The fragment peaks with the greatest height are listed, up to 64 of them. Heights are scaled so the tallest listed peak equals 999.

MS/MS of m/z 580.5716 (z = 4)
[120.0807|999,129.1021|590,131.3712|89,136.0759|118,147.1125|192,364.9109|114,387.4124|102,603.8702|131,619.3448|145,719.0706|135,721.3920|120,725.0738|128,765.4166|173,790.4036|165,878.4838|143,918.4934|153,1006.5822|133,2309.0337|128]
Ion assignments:
147.11 y(1)
765.42 y(6)
878.48 y(7)
1006.58 y(8)
790.40 b(6)
918.49 b(7)
721.39 b(11)++
129.10 y(1)-H2O
619.34 y(10)-NH3++
120.08 F immonium
ID: FC[Carbamidomethyl]NRVLKFFTKLFQLTEK
Match confidence: 0.90
Also possible: none in contention
Modified residues: carbamidomethylation on C2
Molecular formula: C110H171N27O26S
Precursor mass error: -1.6 ppm
Share of listed intensity explained: 75%
Bond coverage: 6 of 17
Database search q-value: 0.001
Precursor neutral mass: 2318.257 Da

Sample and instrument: Enzyme: trypsin. Acquired on Orbitrap Exploris 480 with HCD.